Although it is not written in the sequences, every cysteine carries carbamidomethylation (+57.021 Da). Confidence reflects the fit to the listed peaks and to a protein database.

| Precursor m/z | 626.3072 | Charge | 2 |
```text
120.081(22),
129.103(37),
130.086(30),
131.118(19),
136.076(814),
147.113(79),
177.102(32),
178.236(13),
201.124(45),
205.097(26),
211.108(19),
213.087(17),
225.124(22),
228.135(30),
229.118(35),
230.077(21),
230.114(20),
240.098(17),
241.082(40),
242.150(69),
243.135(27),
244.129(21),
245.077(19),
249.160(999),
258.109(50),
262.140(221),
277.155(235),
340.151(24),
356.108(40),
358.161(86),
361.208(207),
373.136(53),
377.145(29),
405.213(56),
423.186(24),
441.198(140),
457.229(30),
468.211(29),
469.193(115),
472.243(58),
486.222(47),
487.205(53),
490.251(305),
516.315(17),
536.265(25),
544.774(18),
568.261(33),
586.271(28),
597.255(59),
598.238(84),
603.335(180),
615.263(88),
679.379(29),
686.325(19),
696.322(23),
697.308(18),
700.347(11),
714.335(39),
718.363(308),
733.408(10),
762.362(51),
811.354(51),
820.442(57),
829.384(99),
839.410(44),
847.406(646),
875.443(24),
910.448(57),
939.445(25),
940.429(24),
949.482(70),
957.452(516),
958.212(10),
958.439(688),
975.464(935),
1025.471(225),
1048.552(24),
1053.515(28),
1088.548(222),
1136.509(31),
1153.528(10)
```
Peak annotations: [(129.103, "y(1)-H2O"), (130.086, "y(1)-NH3"), (136.076, "imm(Y)"), (147.113, "y(1)"), (201.124, "int. DI-CO"), (225.124, "int. IE-H2O"), (229.118, "int. DI"), (230.114, "int. QE-CO"), (240.098, "int. QE-H2O"), (242.150, "int. LQ"), (243.135, "int. IE"), (244.129, "y(2)-H2O"), (245.077, "int. ED"), (249.160, "a(2)"), (258.109, "int. QE"), (262.140, "y(2)"), (277.155, "b(2)"), (340.151, "int. EDI-H2O"), (358.161, "int. EDI"), (361.208, "y(3)"), (373.136, "int. QED"), (405.213, "b(3)"), (457.229, "int. DIEV"), (472.243, "y(4)-H2O"), (486.222, "int. LQED"), (487.205, "int. EDIE"), (490.251, "y(4)"), (536.265, "y(9)-NH3^2"), (544.774, "y(9)^2"), (603.335, "y(5)"), (700.347, "y(6)-H2O"), (718.363, "y(6)"), (762.362, "b(6)"), (847.406, "y(7)"), (957.452, "y(8)-H2O"), (958.439, "y(8)-NH3"), (975.464, "y(8)"), (1088.548, "y(9)")]
Peptide call: YLQEDIEVDK
Certainty: almost certain, 99%
Theoretical neutral mass: 1250.6030 Da | Bond coverage: 9 of 9 | Protein match: Insulin-degrading enzyme (LOC113505516, A0A7E5WU41) | Position in protein: 488-497 | Residues the ladder does not order: none

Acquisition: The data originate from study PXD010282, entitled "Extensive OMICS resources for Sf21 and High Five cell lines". Organisms in this study: Spodoptera frugiperda and Trichoplusia ni. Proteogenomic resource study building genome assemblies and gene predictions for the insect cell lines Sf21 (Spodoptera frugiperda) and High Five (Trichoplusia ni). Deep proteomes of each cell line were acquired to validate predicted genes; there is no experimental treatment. Sample conditions: strain: High Five; material: cells; extract: tryptic peptides, high pH reversed-phase prefractionated; method: MaxQuant Andromeda peak list, HCD FTMS. The proteins had been digested by trypsin. Processing: isotope clusters collapsed and converted to charge 1; other peaks left as measured.